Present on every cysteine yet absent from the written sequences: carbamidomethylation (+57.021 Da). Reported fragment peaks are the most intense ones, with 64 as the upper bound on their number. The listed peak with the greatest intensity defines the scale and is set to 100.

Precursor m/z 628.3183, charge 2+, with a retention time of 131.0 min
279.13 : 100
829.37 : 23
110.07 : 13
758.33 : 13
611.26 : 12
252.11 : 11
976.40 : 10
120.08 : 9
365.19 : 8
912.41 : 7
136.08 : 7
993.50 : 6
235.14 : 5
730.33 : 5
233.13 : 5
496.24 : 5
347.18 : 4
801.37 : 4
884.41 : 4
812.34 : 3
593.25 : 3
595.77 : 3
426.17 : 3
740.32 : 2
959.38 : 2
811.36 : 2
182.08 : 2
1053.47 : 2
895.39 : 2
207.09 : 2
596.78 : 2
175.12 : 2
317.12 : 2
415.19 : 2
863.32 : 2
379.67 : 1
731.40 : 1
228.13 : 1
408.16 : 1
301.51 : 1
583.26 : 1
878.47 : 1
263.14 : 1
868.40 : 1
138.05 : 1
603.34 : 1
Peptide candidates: {"YVDFQSVLER": 0.90}
Modifications: none
Chemical formula: C57H86N14O18
Theoretical neutral mass: 1254.6245 Da
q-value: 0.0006
Protein's organism: Gallus gallus
Order not fixed by the main ion series: Y1-V2, S6-E9
Fragment annotation: 120.08 imm(F), 136.08 imm(Y), 175.12 y(1), 235.14 a(2), 263.14 b(2), 603.34 y(5), 731.40 y(6), 878.47 y(7), 993.50 y(8)

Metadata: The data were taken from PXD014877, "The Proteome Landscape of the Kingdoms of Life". Experimental condition: organism: Gallus gallus; fraction: high-pH fraction 7. The protein sample was treated with trypsin for digestion. Fragmentation by HCD; spectra measured on Q Exactive.